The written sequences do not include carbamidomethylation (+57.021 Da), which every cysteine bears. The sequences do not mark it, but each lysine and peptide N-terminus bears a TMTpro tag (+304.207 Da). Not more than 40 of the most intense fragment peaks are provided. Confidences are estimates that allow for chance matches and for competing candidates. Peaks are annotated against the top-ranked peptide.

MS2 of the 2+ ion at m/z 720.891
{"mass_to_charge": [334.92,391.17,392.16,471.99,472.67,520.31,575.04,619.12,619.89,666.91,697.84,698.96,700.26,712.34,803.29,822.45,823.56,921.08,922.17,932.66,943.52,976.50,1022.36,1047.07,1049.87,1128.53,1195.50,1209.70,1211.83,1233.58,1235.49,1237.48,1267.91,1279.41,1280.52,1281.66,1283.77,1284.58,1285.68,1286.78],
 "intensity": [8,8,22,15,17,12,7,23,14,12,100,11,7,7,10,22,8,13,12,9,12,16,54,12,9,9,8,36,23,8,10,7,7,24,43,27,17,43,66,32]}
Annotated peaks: 822.45 -> y8+, 1022.36 -> y10+, 520.31 -> b2+, 803.29 -> b5+, 932.66 -> b6+, 1209.70 -> b9+, 391.17 -> a1+, 823.56 -> y8+ M+1
Peptide: NTVIAT[+27.9949]GGYGR (prob. 90%)
Explained intensity: 20%
Backbone bonds with an ion: 6 of 10
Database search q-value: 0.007
Protein match: Succinate dehydrogenase [ubiquinone] flavoprotein subunit, mitochondrial (Sdha, Q8K2B3)
Location: 251-261
Organism: Mus musculus
Measured neutral mass: 1439.767 Da
Order not shown by the fragments: I4-A5, G7-Y9, G10-R11

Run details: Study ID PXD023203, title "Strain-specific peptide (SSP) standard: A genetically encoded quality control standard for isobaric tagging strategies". This one is from Mus musculus. Conditions of this sample: material: liver; mixed channels: liver from 8 mouse strains (129S1/SvImJ, A/J, C57BL/6J, CAST/EiJ, NOD/ShiLtJ, NZO/HlLtJ, PWK/PhJ, WSB/EiJ). Digested with trypsin. Mass spectrometer: Orbitrap Eclipse. Fragmentation method: CID. Fragment tolerance: 0.5 m/z.